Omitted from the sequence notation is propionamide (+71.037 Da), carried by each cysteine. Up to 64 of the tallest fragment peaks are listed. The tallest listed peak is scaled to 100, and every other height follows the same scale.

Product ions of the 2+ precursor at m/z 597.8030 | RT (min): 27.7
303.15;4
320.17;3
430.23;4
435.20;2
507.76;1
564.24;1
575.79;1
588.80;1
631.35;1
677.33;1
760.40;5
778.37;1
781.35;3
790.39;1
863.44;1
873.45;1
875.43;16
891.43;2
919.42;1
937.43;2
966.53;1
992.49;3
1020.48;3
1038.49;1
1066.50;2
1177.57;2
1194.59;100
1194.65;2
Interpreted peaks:
1194.59,prec+
875.43,y7+
760.40,b6+
303.15,b2-NH3+
320.17,b2+
992.49,a8+
1020.48,b8+
435.20,y3+
891.43,b7+
588.80,prec-H2O++
564.24,y4+
677.33,y5+
507.76,y8-NH3++
631.35,b5+
863.44,a7+
778.37,y6+
Proposed sequence: YRPTIEMER, confident
Modified residues: none
Precursor error: +4.3 ppm
Share of listed intensity explained: 87%
Cleavages seen: 7 of 8
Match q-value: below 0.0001
Organism: Homo sapiens
Order taken from the database: Y1-R2

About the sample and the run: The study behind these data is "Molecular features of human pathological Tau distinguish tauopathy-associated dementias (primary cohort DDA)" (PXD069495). Organism of origin: Homo sapiens. The proteins underwent trypsin digestion. Instrument for these spectra: timsTOF Pro.